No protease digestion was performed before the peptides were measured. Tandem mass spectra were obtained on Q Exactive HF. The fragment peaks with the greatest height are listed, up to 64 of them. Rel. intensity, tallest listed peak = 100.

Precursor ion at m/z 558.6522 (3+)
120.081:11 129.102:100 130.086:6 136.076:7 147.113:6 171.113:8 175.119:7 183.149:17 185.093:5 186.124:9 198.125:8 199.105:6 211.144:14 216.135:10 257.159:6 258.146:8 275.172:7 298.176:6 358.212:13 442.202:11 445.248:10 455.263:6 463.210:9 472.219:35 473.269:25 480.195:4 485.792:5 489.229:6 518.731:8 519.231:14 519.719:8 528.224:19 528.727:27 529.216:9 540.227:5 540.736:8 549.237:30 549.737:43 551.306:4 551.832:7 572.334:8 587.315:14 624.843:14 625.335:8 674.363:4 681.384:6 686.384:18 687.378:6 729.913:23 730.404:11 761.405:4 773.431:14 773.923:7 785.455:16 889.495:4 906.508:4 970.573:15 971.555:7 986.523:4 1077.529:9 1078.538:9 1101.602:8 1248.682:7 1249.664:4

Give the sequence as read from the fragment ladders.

With a charge of 3+, the precursor at m/z 558.6522 amounts to 1672.935 Da as a neutral molecule.

The y-ion series, read from the C-terminus, with a start of 19.018 (water plus a proton):
y1 147.113: +128.095 = K
y2 275.172: +128.059 = Q
y4 473.269: +198.097 = a gap that fits P + T (order open)
y5 587.315: +114.046 = N
y6 686.384: +99.069 = V
y7 785.455: +99.071 = V
y9 970.573: +185.118 = a gap that fits G + K (order open)
y10 1101.602: +131.029 = M
y11 1248.682: +147.080 = F
What remains between the final y ion and the whole peptide (MH+)? 425.26 = a gap that this step does not resolve

b series read N-terminus first; origin at a proton (1.007):
b2 216.135: +215.128 = a gap that fits K + S (order open)
b 761.405: +545.270 = a gap that this step does not resolve
b 889.495: +128.090 = K

Given the precursor mass, the b ion at 216.135 and the y ion at 1248.682 break bonds that are 210.13 apart: a gap that fits L/I + P (order open)
Given the precursor mass, the b ion at 761.405 and the y ion at 970.573 break bonds that are 57.03 apart: G

These steps get as far as {215.128}{210.13}FMGKVVN{198.097}QK, leaving the gaps open.

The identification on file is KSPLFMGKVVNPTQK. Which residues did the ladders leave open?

KS accounts for the 215.128 gap (calc. 215.127).
PL accounts for the 210.13 gap (calc. 210.137).
PT accounts for the 198.097 gap (calc. 198.100).
Total: 1672.933 Da calculated, 1672.935 Da from the precursor.

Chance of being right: 99%
Annotation: 120.081 Imm-F, 129.102 y1-H2O, 130.086 y1-NH3, 147.113 y1, 198.125 b2-H2O, 199.105 b2-NH3, 216.135 b2, 257.159 y2-H2O, 258.146 y2-NH3, 275.172 y2, 298.176 internal SPL, 358.212 y3-H2O, 445.248 b8²⁺, 455.263 y4-H2O, 473.269 y4, 485.792 y9²⁺, 551.306 y10²⁺, 587.315 y5, 624.843 y11²⁺, 681.384 y12²⁺, 686.384 y6, 729.913 y13²⁺, 761.405 b7, 773.431 y14²⁺, 785.455 y7, 889.495 b8, 970.573 y9, 1101.602 y10, 1248.682 y11